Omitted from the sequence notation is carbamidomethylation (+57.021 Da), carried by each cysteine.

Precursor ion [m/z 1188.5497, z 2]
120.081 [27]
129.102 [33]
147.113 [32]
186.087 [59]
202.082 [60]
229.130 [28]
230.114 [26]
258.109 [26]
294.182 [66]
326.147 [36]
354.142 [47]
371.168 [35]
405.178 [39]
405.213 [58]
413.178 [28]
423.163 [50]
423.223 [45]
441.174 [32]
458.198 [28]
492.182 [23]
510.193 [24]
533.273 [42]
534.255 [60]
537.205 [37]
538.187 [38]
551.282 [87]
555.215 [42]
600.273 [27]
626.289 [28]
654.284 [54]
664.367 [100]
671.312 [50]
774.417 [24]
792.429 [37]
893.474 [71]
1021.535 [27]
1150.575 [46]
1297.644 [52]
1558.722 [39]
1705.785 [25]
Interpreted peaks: 147.113 y1 +K, 294.182 y2 +F, 423.223 y3 +E, 551.282 y4 +Q, 664.367 y5 +I, 792.429 y6 +Q, 893.474 y7 +T, 1021.535 y8 +Q, 1150.575 y9 +E, 1297.644 y10 +F, 129.102 y1-H2O, 405.213 y3-H2O, 533.273 y4-H2O, 534.255 y4-NH3, 774.417 y6-H2O, 186.087 AN internal, 202.082 NS internal, 230.114 QT internal, 258.109 EQ internal, 405.178 FEQ internal, 120.081 imm. F
Putative peptide: [+43.0058]-AGGANSNVFSMFEQTQIQEFK
Estimated confidence: 99%
Formula: C103H154N28O35S | Bonds covered: 10 of 20 | Source protein: Myosin regulatory light chain 2, ventricular/cardiac muscle isoform (MYL2, P10916) | Residues: 10-30 | Precursor neutral mass: 2375.085 Da

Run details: Organism(s): Homo sapiens. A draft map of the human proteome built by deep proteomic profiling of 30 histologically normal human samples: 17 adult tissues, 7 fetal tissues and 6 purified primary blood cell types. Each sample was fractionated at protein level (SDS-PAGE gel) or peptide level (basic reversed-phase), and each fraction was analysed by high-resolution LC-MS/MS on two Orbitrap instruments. Sample details: clinical group: histologically normal; time: adult; material: heart; extract: SDS-PAGE gel protein fractionation; method: gel fractionation, LTQ Orbitrap Velos; fraction: 21. Proteolytic enzyme: trypsin. Fragmentation | HCD.